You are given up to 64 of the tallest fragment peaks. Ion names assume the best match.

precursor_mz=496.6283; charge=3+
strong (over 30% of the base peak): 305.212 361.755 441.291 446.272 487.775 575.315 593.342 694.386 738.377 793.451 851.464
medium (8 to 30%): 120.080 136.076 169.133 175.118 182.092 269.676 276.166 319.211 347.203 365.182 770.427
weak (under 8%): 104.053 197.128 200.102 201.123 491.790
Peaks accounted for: 175.118 y1 | 276.166 y2 | 446.272 y4 | 575.315 y5 | 738.377 y6 | 851.464 y7 | 441.291 b4 | 269.676 b5^2 | 319.211 b6^2 | 169.133 PV-CO internal | 197.128 PV internal | 136.076 Imm-Y
Putative peptide: RGVKPVLYEGLTR
Match confidence: confident
Theoretical neutral mass: 1486.8620 Da | Mass error: +0.7 ppm | Explained intensity: 47% | Bond coverage: 8 of 12 | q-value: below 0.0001 | Protein: Branched-chain amino acid ABC transporter, periplasmic amino acid-binding protein (BraC-like) (PP_4867, Q88DF8) | Observed mass: 1486.863 Da

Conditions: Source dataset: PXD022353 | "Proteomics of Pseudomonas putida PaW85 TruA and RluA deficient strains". The biological source of the sample is Pseudomonas putida KT2440. Conditions of this sample: strain: PaW85 (KT2440 isogenic); material: whole cells; genotype: rluA deletion; medium: M9 glucose + casamino acids; time: mid-log phase. Cleavage enzyme: trypsin. Measurements were performed with LTQ Orbitrap XL as the instrument.